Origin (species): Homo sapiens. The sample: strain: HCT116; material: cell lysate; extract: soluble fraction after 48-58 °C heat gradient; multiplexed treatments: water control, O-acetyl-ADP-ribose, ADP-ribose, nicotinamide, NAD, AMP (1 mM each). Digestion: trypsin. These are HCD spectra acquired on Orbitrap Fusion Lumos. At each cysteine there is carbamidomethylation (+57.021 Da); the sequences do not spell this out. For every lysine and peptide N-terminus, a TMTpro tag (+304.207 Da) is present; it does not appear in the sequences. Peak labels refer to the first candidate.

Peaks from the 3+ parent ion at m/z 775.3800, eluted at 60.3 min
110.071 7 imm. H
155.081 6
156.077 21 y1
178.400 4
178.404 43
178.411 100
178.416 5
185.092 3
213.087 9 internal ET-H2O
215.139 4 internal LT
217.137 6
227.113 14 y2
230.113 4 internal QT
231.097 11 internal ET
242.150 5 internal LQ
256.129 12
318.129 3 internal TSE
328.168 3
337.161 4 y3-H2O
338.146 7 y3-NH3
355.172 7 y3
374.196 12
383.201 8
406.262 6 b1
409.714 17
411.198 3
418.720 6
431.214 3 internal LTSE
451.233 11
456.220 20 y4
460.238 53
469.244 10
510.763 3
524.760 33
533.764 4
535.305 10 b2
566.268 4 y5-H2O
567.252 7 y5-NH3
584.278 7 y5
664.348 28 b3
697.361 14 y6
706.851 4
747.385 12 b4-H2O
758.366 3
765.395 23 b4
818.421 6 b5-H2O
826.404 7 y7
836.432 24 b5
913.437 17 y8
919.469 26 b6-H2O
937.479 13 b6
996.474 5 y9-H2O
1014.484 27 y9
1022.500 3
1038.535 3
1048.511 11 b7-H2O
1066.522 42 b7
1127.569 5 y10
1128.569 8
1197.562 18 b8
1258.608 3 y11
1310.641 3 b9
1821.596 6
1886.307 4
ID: TEETATEMLTSELQTQAH
Match probability: 99%
Molecular formula: C90[13C]7H159N23[15N]2O38S
Theoretical neutral mass: 2323.1174 Da
Error: +0.3 ppm
Share of listed intensity explained: 54%
Backbone bonds with an ion: 17 of 17
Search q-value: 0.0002
Species: Homo sapiens